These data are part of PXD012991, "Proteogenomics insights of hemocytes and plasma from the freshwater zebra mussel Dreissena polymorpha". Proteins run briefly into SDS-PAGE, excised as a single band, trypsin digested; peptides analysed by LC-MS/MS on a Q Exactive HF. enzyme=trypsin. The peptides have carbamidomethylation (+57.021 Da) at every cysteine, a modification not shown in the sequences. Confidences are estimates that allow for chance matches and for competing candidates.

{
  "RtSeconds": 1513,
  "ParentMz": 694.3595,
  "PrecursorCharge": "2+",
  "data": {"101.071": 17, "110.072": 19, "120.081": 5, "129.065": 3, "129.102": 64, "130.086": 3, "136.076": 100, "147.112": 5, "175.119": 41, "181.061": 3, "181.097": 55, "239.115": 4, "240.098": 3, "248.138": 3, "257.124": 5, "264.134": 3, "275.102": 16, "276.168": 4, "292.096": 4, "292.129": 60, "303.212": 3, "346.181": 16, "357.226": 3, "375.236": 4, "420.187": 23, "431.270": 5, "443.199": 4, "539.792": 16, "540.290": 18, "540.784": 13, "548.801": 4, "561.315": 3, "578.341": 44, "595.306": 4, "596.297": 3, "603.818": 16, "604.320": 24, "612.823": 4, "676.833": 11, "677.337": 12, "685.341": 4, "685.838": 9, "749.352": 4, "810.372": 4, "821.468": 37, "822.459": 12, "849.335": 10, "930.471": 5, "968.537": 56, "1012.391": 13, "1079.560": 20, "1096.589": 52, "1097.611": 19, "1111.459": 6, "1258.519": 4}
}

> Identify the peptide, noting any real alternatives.
YQQFKDFQKR (0.99)

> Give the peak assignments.
175.119: y1
303.212: y2
431.270: y3
578.341: y4
821.468: y6
968.537: y7
1096.589: y8
548.801: y8^2
612.823: y9^2
292.129: b2
420.187: b3
810.372: b6
561.315: y4-NH3
1079.560: y8-NH3
539.792: y8-H2O^2
540.290: y8-NH3^2
603.818: y9-H2O^2
604.320: y9-NH3^2
275.102: b2-NH3
677.337: b5-H2O
264.134: a2
685.341: precursor-H2O^2
685.838: precursor-NH3^2
257.124: internal-QQ
101.071: immonium Q
120.081: immonium F
136.076: immonium Y

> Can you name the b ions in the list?
b2, b3 and b6.

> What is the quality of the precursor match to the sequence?
That is an error of 0.0 ppm, since the calculated m/z is 694.3595.

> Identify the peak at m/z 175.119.
m/z 175.119, ion y1, the last residue (R), charge 1+.